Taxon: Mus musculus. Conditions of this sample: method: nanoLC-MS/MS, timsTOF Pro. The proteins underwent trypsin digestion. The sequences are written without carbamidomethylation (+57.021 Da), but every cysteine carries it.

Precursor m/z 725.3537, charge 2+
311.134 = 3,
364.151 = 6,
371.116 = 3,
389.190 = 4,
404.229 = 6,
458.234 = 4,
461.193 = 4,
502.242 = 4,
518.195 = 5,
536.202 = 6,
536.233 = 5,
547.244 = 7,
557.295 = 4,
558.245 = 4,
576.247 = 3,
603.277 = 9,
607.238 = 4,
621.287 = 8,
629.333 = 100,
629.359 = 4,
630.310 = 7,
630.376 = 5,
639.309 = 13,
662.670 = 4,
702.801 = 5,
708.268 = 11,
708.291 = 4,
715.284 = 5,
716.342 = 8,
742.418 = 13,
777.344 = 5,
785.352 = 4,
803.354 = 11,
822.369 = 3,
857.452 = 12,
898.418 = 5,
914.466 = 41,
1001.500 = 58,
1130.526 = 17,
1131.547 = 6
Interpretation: TAFESGDIPQAASR (prob. 0.99)
Mods: none
Theoretical neutral mass: 1448.6896 Da
Bond coverage: 8 of 13
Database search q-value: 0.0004
Species: Mus musculus
Residues whose order the peaks leave open: T1-A2, P9-Q10, A11-R14
Assignments: {"404.229": "y4+", "629.333": "y6+", "742.418": "y7+", "857.452": "y8+", "914.466": "y9+", "1001.500": "y10+", "1130.526": "y11+", "639.309": "y12++", "536.233": "b5+", "708.291": "b7+", "630.310": "y12-H2O++", "803.354": "b8-H2O+", "716.342": "p-H2O++", "364.151": "int(FES)"}